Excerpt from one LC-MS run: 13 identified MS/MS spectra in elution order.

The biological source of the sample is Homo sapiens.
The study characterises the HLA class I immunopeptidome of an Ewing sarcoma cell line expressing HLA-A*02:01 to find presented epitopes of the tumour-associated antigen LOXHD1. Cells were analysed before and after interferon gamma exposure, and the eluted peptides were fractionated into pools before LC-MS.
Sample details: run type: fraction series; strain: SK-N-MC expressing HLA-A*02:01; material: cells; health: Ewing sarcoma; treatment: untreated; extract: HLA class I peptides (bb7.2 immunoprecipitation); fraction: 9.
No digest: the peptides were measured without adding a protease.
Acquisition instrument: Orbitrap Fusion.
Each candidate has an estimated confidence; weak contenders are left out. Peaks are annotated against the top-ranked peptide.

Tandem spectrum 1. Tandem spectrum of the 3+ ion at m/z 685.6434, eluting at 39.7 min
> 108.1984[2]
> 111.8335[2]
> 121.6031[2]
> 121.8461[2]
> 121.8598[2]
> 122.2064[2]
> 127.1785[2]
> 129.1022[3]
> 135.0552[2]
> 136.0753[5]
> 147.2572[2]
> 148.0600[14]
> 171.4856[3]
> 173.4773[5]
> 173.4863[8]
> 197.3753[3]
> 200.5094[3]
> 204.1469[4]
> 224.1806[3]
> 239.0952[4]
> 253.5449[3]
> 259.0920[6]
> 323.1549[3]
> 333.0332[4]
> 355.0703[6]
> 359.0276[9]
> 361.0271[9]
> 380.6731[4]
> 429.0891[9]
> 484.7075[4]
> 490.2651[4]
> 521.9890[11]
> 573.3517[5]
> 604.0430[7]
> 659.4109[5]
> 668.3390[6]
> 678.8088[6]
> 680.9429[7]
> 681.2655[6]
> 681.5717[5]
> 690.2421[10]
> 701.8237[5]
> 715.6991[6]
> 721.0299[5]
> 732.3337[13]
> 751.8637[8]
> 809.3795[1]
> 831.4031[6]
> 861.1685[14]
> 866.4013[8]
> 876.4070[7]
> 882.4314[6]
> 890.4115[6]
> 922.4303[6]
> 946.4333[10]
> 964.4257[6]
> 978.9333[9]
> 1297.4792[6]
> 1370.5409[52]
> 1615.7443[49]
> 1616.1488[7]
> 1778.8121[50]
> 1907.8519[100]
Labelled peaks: 148.0600 is y1 +E | 809.3795 is y6 | 866.4013 is y7 +G | 732.3337 is b6 | 831.4031 is b7 +V | 946.4333 is b8 +D | 701.8237 is b12(2+) | 1615.7443 is b14 +VN | 1778.8121 is b15 +Y | 1907.8519 is b16 +E | 259.0920 is y2-H2O | 668.3390 is b6-CH4SO | 882.4314 is b8-CH4SO | 136.0753 is immonium Y
Ranking:
1. M[Oxidation]IREADVDQDGRVNYEE (very strong, 99%)

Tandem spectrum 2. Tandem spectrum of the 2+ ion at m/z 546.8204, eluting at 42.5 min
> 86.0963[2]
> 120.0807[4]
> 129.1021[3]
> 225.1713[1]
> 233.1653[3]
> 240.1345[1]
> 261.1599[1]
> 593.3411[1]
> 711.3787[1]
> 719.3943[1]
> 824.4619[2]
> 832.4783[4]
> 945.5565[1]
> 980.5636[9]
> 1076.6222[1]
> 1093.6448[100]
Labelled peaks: 719.3943 is y6 | 832.4783 is y7 +L | 945.5565 is y8 +L | 261.1599 is b2 +FL | 233.1653 is a2 | 86.0963 is immonium L/I | 120.0807 is immonium F
Ranking:
1. FLLEEKKSV (strong, 90%)

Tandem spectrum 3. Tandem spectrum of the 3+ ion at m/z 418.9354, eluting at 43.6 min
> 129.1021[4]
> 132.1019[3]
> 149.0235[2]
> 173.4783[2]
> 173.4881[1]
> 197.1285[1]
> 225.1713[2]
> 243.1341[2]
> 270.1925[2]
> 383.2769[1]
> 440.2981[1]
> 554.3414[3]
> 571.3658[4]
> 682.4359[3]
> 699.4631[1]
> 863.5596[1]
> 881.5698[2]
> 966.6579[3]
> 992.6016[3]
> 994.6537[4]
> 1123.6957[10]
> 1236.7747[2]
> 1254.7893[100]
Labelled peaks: 132.1019 is y1 +L | 270.1925 is b2 +RI | 383.2769 is b3 +I | 440.2981 is b4 +G | 554.3414 is b5 +N | 682.4359 is b6 +K | 881.5698 is b8 +KA | 994.6537 is b9 +I | 1123.6957 is b10 +E | 243.1341 is y2-H2O | 863.5596 is b8-H2O | 966.6579 is a9 | 1254.7893 is precursor
Ranking:
1. RIIGNKKAIEL (very strong, 99%)

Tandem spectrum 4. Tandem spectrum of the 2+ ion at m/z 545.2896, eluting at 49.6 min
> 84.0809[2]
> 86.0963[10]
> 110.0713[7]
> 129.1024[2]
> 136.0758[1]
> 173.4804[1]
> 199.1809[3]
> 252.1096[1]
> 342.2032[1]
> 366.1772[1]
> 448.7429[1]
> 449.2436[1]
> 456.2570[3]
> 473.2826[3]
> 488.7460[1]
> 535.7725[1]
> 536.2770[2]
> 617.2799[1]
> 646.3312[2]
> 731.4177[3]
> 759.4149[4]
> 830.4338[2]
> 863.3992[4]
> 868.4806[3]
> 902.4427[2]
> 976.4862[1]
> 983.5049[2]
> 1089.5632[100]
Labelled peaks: 863.3992 is y7 | 976.4862 is y8 +I | 488.7460 is y8(2+) | 342.2032 is b3 +LID | 366.1772 is y3-H2O | 617.2799 is y5-H2O | 199.1809 is a2 | 536.2770 is precursor-H2O(2+) | 1089.5632 is precursor | 86.0963 is immonium L/I | 110.0713 is immonium H
Ranking:
1. LIDLHNHDL (strong, 90%)

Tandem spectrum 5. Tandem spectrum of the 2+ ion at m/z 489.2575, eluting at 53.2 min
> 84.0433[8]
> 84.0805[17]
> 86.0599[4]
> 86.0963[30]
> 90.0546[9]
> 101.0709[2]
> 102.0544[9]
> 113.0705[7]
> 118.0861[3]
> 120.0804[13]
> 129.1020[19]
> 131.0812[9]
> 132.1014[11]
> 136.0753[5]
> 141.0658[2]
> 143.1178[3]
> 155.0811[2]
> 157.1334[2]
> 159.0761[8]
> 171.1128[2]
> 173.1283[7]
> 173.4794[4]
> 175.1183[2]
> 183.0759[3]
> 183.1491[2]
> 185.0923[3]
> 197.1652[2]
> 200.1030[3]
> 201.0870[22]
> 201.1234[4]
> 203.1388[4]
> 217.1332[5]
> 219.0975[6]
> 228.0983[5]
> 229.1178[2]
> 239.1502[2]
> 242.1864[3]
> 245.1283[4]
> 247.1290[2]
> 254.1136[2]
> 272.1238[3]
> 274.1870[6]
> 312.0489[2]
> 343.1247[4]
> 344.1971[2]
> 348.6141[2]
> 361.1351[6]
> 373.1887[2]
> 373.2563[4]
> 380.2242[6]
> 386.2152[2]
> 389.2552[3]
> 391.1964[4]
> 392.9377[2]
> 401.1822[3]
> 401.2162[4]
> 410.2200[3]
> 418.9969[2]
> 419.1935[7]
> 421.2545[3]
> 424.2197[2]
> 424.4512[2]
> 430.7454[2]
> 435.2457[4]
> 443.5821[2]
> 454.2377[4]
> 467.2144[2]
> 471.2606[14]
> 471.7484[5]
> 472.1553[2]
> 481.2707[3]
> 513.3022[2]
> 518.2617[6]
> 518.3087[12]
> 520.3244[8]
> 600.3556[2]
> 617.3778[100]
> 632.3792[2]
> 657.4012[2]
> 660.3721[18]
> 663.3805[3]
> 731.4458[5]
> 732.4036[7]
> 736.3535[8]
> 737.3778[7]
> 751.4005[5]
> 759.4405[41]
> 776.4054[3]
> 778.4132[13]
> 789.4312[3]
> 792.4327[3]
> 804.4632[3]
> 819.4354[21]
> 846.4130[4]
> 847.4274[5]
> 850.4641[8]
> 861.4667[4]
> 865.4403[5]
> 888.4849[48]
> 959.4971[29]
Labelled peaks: 118.0861 is y1 +V | 274.1870 is y2 +R | 373.2563 is y3 +V | 520.3244 is y4 +F | 617.3778 is y5 +P | 732.4036 is y6 +D | 819.4354 is y7 +S | 410.2200 is y7(2+) | 159.0761 is b2 +GT | 361.1351 is b4 +SD | 600.3556 is y5-NH3 | 401.2162 is y7-H2O(2+) | 141.0658 is b2-H2O | 228.0983 is b3-H2O | 343.1247 is b4-H2O | 131.0812 is a2 | 344.1971 is PFV internal | 120.0804 is immonium F
Ranking:
1. GTSDPFVRV (very strong, 99%)

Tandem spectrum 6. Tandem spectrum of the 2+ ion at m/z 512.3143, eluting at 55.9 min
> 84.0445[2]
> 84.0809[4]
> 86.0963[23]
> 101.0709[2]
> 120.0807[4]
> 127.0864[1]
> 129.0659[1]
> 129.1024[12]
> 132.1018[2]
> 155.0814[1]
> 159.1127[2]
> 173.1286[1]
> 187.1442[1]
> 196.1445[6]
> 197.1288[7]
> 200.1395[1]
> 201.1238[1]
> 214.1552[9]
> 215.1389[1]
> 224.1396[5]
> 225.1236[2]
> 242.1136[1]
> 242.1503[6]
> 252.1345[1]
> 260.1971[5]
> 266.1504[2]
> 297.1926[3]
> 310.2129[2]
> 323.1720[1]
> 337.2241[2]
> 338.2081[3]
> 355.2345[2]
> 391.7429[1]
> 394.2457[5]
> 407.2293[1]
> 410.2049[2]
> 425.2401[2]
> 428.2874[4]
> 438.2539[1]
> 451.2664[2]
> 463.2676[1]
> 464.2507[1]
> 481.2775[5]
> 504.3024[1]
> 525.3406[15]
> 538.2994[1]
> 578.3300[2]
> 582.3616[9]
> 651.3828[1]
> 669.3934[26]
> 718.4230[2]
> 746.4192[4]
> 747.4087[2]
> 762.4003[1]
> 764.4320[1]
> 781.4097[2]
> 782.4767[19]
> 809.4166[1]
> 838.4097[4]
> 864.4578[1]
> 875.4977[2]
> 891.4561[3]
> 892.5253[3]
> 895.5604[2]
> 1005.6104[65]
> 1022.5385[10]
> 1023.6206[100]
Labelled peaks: 132.1018 is y1 +L | 260.1971 is y2 +K | 428.2874 is y4 +PA | 525.3406 is y5 +P | 582.3616 is y6 +G | 669.3934 is y7 +S | 782.4767 is y8 +I | 391.7429 is y8(2+) | 895.5604 is y9 +L | 242.1503 is b2 +QL | 355.2345 is b3 +I | 764.4320 is b8 | 892.5253 is b9 +K | 651.3828 is y7-H2O | 224.1396 is b2-H2O | 225.1236 is b2-NH3 | 337.2241 is b3-H2O | 338.2081 is b3-NH3 | 425.2401 is b4-NH3 | 481.2775 is b5-H2O | 578.3300 is b6-H2O | 746.4192 is b8-H2O | 747.4087 is b8-NH3 | 875.4977 is b9-NH3 | 438.2539 is b9-NH3(2+) | 101.0709 is a1 | 214.1552 is a2 | 1023.6206 is precursor | 242.1136 is SGP internal | 252.1345 is GPP internal | 266.1504 is PPA internal | 297.1926 is PAK internal | 323.1720 is GPPA internal | 394.2457 is PPAK internal | 84.0445 is immonium Q-NH3 | 84.0809 is immonium K-NH3 | 86.0963 is immonium L/I
Ranking:
1. QLISGPPAKL (very strong, 99%)

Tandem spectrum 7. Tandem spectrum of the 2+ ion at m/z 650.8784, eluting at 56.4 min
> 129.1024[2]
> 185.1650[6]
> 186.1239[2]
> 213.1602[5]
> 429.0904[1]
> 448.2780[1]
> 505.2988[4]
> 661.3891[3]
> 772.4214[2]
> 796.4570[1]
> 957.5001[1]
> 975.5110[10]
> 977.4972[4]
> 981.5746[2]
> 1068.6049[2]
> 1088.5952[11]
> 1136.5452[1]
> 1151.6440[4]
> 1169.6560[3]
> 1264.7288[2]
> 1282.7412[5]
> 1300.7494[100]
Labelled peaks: 448.2780 is y4 | 505.2988 is y5 +G | 661.3891 is y7 +GV | 975.5110 is y10 +GEQ | 1088.5952 is y11 +I | 213.1602 is b2 +VL | 796.4570 is b8 | 981.5746 is b10 +GK | 1068.6049 is b11 +S | 1169.6560 is b12 +T | 772.4214 is y8-NH3 | 957.5001 is y10-H2O | 1151.6440 is b12-H2O | 185.1650 is a2 | 1300.7494 is precursor
Ranking:
1. VLIGEQGVGKSTL (very strong, 99%)

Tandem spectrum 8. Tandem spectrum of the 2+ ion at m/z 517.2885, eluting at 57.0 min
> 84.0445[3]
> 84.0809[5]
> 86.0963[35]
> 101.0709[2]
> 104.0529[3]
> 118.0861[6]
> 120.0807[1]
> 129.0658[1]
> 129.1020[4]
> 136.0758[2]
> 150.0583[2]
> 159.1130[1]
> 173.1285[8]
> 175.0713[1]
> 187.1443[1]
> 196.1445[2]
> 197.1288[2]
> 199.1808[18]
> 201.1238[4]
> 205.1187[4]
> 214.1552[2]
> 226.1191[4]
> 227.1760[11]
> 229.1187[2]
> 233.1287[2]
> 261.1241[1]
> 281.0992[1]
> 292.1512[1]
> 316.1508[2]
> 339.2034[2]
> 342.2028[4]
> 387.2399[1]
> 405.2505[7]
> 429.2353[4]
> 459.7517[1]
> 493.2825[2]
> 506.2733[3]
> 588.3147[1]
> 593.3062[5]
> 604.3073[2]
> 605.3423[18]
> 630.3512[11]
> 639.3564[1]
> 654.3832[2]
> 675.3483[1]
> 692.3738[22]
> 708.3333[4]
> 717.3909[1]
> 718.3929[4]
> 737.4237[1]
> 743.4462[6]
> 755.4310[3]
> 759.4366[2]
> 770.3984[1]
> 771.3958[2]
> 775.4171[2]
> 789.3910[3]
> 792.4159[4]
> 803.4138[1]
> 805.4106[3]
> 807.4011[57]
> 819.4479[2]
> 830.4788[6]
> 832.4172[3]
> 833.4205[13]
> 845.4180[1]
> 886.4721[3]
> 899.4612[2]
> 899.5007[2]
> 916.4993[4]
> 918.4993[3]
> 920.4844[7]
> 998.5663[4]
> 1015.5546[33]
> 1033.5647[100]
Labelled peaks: 118.0861 is y1 +V | 605.3423 is y5 | 692.3738 is y6 +S | 807.4011 is y7 +D | 920.4844 is y8 +L | 227.1760 is b2 +LL | 342.2028 is b3 +D | 429.2353 is b4 +S | 916.4993 is b8 | 588.3147 is y5-NH3 | 675.3483 is y6-NH3 | 789.3910 is y7-H2O | 899.4612 is b8-NH3 | 199.1808 is a2 | 1033.5647 is precursor | 316.1508 is LDS internal | 86.0963 is immonium L/I | 136.0758 is immonium Y
Ranking:
1. LLDSPYARV (very strong, 99%)
Probable second peptide in the scan: KLYPQLSSV, charge 2, m/z 517.80; its peaks: 205.1187 is y2 | 292.1512 is y3 | 405.2505 is b3 | 630.3512 is y6 | 743.4462 is b6 | 830.4788 is b7

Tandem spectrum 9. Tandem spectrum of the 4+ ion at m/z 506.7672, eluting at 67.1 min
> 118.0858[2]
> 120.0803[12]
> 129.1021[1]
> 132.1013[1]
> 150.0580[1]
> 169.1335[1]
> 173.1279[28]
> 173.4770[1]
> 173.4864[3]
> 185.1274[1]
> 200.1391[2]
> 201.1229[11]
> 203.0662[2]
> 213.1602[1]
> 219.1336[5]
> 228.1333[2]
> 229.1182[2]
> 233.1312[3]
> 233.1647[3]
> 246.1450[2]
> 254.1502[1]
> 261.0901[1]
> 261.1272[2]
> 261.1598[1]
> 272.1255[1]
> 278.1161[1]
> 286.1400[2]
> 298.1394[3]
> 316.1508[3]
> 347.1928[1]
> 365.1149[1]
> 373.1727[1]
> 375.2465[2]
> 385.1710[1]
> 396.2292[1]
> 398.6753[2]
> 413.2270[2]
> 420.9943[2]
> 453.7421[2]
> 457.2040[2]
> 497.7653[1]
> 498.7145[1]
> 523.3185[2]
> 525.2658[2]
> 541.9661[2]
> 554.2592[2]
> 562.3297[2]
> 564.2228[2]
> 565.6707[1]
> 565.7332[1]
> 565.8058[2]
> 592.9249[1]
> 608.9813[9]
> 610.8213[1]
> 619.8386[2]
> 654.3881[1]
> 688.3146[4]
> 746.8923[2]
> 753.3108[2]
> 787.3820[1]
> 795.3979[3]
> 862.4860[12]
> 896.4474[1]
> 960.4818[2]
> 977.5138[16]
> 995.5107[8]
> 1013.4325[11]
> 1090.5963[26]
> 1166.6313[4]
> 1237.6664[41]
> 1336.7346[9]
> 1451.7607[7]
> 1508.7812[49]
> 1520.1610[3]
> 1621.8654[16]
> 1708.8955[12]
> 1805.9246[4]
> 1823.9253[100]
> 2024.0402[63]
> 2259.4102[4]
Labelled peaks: 562.3297 is y5 | 862.4860 is y8 +SGR | 977.5138 is y9 +D | 1090.5963 is y10 +L | 1237.6664 is y11 +F | 413.2270 is y11(3+) | 1336.7346 is y12 +V | 1451.7607 is y13 +D | 1508.7812 is y14 +G | 1621.8654 is y15 +L | 1708.8955 is y16 +S | 1823.9253 is y17 +D | 201.1229 is b2 +SL | 316.1508 is b3 +D | 688.3146 is b7 | 787.3820 is b8 +V | 960.4818 is y9-NH3 | 610.8213 is y11-NH3(2+) | 1805.9246 is y17-H2O | 298.1394 is b3-H2O | 385.1710 is b4-H2O | 173.1279 is a2 | 2024.0402 is precursor | 203.0662 is DS internal | 229.1182 is LD internal | 233.1647 is FL-CO internal | 261.1598 is FL internal | 272.1255 is GDV internal | 286.1400 is LGD internal | 373.1727 is DSLG internal | 120.0803 is immonium F
Ranking:
1. SLDSLGDVFLDSGRKTRSA (very strong, 99%)

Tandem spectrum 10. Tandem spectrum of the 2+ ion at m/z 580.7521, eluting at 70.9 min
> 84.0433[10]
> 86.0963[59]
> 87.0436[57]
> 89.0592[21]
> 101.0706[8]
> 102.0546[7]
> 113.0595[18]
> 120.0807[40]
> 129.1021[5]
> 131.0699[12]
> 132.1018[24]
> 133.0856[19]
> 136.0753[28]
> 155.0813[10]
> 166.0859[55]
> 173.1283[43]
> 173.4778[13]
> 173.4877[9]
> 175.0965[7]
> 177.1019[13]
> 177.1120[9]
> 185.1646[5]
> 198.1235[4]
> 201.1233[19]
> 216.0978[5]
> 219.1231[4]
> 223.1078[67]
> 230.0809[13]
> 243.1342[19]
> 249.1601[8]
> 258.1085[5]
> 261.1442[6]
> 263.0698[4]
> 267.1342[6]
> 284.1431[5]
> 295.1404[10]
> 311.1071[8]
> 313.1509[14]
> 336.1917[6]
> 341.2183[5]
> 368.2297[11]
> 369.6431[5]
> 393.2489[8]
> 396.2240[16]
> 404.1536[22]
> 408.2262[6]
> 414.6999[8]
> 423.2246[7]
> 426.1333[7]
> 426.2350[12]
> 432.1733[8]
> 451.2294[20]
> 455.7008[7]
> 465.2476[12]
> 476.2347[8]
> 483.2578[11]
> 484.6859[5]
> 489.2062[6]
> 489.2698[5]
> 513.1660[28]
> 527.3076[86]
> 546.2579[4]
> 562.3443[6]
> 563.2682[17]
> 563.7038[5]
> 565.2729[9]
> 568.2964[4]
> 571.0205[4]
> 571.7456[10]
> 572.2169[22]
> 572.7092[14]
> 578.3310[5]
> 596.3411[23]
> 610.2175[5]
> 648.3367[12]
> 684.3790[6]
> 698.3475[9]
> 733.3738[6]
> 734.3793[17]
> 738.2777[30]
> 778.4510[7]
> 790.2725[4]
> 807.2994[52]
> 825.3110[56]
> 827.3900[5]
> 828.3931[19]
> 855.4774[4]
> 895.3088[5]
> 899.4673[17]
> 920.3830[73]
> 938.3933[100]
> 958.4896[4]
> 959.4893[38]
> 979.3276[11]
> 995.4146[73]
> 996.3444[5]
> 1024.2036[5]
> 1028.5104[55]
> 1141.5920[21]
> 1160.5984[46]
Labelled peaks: 166.0859 is y1 +F | 223.1078 is y2 +G | 336.1917 is y3 +I | 423.2246 is y4 +S | 648.3367 is y6 +PQ | 311.1071 is b2 +YM[Oxidation] | 426.1333 is b3 +D | 513.1660 is b4 +S | 610.2175 is b5 +P | 738.2777 is b6 +Q | 825.3110 is b7 +S | 938.3933 is b8 +I | 995.4146 is b9 +G | 807.2994 is b7-H2O | 920.3830 is b8-H2O | 571.7456 is precursor-H2O(2+) | 216.0978 is QS internal | 263.0698 is M[Oxidation]D internal | 295.1404 is SPQ-H2O internal | 313.1509 is SPQ internal | 84.0433 is immonium Q-NH3 | 86.0963 is immonium L/I | 101.0706 is immonium Q | 120.0807 is immonium F | 136.0753 is immonium Y
Ranking:
1. YM[Oxidation]DSPQSIGF (very strong, 99%)
Probable second peptide in the scan: SLPGAGLSSQEL, charge 2, m/z 579.81; its peaks: 132.1018 is y1 | 201.1233 is b2 | 261.1442 is y2 | 426.2350 is b5 | 476.2347 is y4 | 483.2578 is b6 | 563.2682 is y5 | 596.3411 is b7 | 733.3738 is y7 | 958.4896 is y10

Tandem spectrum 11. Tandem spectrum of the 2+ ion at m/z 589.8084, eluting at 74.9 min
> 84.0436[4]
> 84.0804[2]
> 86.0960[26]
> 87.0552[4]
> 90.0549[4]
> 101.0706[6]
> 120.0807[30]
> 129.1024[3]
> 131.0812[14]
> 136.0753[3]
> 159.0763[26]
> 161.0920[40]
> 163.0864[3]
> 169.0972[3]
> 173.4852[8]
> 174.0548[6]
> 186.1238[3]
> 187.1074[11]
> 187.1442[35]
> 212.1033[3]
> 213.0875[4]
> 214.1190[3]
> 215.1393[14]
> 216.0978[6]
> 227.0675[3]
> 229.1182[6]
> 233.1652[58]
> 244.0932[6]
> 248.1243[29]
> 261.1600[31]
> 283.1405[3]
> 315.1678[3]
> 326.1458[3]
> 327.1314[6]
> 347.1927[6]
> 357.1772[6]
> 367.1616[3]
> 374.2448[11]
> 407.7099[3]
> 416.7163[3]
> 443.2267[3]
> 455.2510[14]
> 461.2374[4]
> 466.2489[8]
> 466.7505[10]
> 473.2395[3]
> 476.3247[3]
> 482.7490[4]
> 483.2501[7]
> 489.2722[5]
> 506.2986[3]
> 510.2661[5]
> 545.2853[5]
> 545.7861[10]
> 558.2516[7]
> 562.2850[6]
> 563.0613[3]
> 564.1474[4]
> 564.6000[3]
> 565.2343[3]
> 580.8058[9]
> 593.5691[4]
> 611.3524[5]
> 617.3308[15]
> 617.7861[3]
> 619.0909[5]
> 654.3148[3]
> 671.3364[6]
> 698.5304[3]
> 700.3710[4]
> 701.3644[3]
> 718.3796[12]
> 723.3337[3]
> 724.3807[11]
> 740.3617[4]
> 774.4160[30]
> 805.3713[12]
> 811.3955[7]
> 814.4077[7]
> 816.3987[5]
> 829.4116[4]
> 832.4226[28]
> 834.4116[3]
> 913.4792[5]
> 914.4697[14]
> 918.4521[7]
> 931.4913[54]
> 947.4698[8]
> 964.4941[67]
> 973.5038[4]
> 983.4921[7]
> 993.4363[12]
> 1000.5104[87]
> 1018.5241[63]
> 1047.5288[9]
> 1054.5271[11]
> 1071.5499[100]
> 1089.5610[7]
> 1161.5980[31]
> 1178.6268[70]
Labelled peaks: 90.0549 is y1 +A | 161.0920 is y2 +A | 248.1243 is y3 +S | 347.1927 is y4 +V | 461.2374 is y5 +N | 562.2850 is y6 +T | 805.3713 is y8 +DQ | 918.4521 is y9 +L | 261.1600 is b2 +FI | 374.2448 is b3 +L | 489.2722 is b4 +D | 617.3308 is b5 +Q | 718.3796 is b6 +T | 832.4226 is b7 +N | 931.4913 is b8 +V | 1018.5241 is b9 +S | 1089.5610 is b10 +A | 443.2267 is y5-H2O | 700.3710 is b6-H2O | 814.4077 is b7-H2O | 913.4792 is b8-H2O | 914.4697 is b8-NH3 | 1000.5104 is b9-H2O | 1071.5499 is b10-H2O | 233.1652 is a2 | 580.8058 is precursor-H2O(2+) | 131.0812 is SA-CO internal | 159.0763 is SA internal | 169.0972 is VS-H2O internal | 186.1238 is NV-CO internal | 187.1074 is VS internal | 214.1190 is NV internal | 216.0978 is TN internal | 229.1182 is LD internal | 244.0932 is DQ internal | 315.1678 is TNV internal | 357.1772 is LDQ internal | 84.0436 is immonium Q-NH3 | 86.0960 is immonium L/I | 87.0552 is immonium N | 101.0706 is immonium Q | 120.0807 is immonium F
Ranking:
1. FILDQTNVSAA (very strong, 99%)

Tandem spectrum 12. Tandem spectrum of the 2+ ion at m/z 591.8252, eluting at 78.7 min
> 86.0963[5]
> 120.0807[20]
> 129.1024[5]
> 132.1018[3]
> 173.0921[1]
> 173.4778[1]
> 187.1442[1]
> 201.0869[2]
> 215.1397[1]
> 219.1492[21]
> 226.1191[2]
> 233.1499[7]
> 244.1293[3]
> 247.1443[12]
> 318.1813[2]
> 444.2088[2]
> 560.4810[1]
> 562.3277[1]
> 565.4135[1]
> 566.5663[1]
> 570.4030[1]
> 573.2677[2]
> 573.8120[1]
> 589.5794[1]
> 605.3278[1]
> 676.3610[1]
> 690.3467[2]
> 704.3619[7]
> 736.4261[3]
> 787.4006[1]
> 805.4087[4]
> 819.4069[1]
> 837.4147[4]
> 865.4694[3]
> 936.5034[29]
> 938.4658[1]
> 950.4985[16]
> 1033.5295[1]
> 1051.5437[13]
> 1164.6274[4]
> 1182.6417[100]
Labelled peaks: 132.1018 is y1 +L | 233.1499 is y2 +T | 736.4261 is y6 | 865.4694 is y7 +E | 936.5034 is y8 +A | 247.1443 is b2 +FV | 318.1813 is b3 +A | 690.3467 is b6 +EDK | 837.4147 is b7 +F | 950.4985 is b8 +I | 1051.5437 is b9 +T | 215.1397 is y2-H2O | 819.4069 is b7-H2O | 1033.5295 is b9-H2O | 219.1492 is a2 | 1182.6417 is precursor | 173.0921 is AE-CO internal | 201.0869 is AE internal | 244.1293 is DK internal | 444.2088 is AEDK internal | 86.0963 is immonium L/I | 120.0807 is immonium F
Ranking:
1. FVAEDKFITL (very strong, 99%)

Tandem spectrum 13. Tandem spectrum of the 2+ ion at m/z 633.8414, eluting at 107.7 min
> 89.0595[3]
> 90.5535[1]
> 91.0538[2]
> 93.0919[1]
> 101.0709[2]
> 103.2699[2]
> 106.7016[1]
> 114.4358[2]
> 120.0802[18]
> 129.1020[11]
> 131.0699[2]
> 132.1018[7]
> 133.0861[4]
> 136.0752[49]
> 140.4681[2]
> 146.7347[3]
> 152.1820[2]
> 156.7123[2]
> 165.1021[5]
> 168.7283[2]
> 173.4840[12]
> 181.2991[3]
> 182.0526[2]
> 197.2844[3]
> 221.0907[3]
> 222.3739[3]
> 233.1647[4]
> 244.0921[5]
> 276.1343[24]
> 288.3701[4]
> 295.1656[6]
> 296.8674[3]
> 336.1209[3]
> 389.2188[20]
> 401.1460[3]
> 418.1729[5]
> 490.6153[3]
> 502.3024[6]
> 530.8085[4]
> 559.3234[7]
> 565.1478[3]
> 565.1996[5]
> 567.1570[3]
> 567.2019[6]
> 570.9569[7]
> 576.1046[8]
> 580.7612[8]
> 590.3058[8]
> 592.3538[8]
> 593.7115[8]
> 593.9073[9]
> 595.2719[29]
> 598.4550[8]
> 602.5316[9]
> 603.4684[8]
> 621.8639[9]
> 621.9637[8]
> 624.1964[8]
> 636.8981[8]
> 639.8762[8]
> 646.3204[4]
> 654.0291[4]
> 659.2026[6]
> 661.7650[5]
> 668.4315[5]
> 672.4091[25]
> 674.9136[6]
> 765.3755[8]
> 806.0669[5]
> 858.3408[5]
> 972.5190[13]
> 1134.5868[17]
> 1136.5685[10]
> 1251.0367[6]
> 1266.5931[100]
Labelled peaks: 132.1018 is y1 +L | 295.1656 is y2 +Y | 595.2719 is y5 +QDG | 765.3755 is y7 +GI | 276.1343 is b2 +FQ | 389.2188 is b3 +L | 502.3024 is b4 +I | 559.3234 is b5 +G | 672.4091 is b6 +I | 972.5190 is b9 +QDG | 336.1209 is DGY internal | 101.0709 is immonium Q | 120.0802 is immonium F | 136.0752 is immonium Y
Ranking:
1. FQLIGIQDGYL (very strong, 99%)